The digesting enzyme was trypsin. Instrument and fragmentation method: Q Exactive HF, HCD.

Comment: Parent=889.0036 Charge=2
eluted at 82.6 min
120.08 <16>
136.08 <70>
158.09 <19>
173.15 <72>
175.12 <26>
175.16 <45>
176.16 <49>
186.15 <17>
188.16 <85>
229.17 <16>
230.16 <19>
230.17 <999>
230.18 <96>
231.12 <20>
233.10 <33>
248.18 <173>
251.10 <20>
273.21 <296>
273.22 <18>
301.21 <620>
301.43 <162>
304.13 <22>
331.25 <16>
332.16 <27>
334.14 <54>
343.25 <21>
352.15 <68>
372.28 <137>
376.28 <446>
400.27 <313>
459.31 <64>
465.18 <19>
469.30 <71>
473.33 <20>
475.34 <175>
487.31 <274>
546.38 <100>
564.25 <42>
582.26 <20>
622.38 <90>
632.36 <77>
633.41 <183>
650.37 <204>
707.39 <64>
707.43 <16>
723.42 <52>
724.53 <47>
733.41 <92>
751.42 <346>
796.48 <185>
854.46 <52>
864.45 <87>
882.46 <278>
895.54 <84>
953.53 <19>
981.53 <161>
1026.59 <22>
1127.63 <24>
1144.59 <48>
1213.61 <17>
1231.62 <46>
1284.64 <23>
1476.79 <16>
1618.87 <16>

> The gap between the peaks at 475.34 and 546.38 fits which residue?
Taking the difference yields 71.04, in agreement with alanine (A), residue mass 71.04.

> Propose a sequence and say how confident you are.
(+229.16)-AVSYTMVYSAVK(+229.16) - confident

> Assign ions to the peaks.
imm. Y: 136.08
cleaved tag: 230.17
MV internal: 231.12
TM internal: 233.10
SY internal: 251.10
a1: 273.21
b1: 301.21
TMV internal: 332.16
SYT-H2O internal: 334.14
SYT internal: 352.15
a2: 372.28
y1: 376.28
b2: 400.27
a3: 459.31
b3-H2O: 469.30
y2: 475.34
b3: 487.31
y3: 546.38
a4: 622.38
b4-H2O: 632.36
y4: 633.41
b4: 650.37
a5: 723.42
b5-H2O: 733.41
b5: 751.42
y5: 796.48
a6: 854.46
b6-H2O: 864.45
b6: 882.46
y6: 895.54
a7: 953.53
b7: 981.53
y7: 1026.59
y8: 1127.63
b8: 1144.59
b9-H2O: 1213.61
b9: 1231.62
b10-H2O: 1284.64
y11: 1476.79

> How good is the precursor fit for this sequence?
Taking 889.0021 as the calculated m/z, the error equals +1.6 ppm.